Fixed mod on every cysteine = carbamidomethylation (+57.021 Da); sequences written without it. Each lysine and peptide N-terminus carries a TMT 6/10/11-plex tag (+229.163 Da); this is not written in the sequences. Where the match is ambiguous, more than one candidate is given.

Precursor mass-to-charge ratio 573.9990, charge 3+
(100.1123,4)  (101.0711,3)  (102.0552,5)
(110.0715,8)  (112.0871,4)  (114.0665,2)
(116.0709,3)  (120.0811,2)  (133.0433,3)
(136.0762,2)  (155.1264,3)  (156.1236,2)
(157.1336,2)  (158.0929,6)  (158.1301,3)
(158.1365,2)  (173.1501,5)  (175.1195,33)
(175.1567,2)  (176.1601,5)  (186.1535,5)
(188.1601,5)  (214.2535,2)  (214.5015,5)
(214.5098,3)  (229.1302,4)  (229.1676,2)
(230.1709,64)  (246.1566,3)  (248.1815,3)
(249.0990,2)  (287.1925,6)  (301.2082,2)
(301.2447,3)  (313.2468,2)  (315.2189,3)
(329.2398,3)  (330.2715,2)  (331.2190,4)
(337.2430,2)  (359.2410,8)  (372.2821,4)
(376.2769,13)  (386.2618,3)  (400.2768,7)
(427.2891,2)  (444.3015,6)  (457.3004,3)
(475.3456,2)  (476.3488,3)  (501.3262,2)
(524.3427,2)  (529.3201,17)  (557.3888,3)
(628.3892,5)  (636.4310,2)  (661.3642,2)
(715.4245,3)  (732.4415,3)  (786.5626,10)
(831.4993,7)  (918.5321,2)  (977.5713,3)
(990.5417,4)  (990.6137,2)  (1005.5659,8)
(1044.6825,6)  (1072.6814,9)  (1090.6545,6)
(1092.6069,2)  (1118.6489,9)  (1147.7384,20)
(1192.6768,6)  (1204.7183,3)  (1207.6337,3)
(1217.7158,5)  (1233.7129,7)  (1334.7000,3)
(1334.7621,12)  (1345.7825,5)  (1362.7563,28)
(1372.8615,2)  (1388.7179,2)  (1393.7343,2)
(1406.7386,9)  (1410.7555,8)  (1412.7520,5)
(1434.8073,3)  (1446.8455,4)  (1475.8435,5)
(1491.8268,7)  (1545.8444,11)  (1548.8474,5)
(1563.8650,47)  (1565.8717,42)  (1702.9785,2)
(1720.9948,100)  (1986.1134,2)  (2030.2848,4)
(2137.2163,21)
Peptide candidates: {"GLEVSKCEIAR": "99%"}
Modifications: only the fixed ones
Chemical formula: C68[13C]8H132N18[15N]2O22S
Mass error: -0.2 ppm
Share of listed intensity explained: 26%
Bond coverage: 9 of 10
Source protein: Coronin-1B (CORO1B, Q9BR76)
Position in protein: 326-336
Protein's organism: Homo sapiens
Precursor neutral mass: 1718.975 Da
Ions assigned: {"175.1195": "y1", "246.1566": "y2", "359.2410": "y3", "1005.5659": "y6", "1092.6069": "y7", "287.1925": "b1", "400.2768": "b2", "529.3201": "b3", "628.3892": "b4", "715.4245": "b5", "1072.6814": "b6", "158.0929": "y1-NH3", "229.1302": "y2-NH3", "372.2821": "a2", "501.3262": "a3", "1044.6825": "a6", "102.0552": "imm E", "112.0871": "imm R-NH3", "133.0433": "imm C(cam)", "230.1709": "intact tag"}

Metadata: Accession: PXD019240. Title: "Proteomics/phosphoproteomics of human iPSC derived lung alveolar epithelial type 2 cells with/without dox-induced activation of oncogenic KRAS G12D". organism=Homo sapiens. Sample details: strain: iPSC line with NKX2-1 GFP and SFTPC tdTomato reporters; material: iPSC-derived alveolar epithelial type 2 cells; genotype: doxycycline-inducible KRAS G12D in AAVS1; extract: whole proteome; tmt mix: doxycycline vs vehicle. Cleaved with trypsin. These spectra were measured on Q Exactive HF-X. Where isotope peaks gave a fragment's charge, it was converted to its singly charged m/z.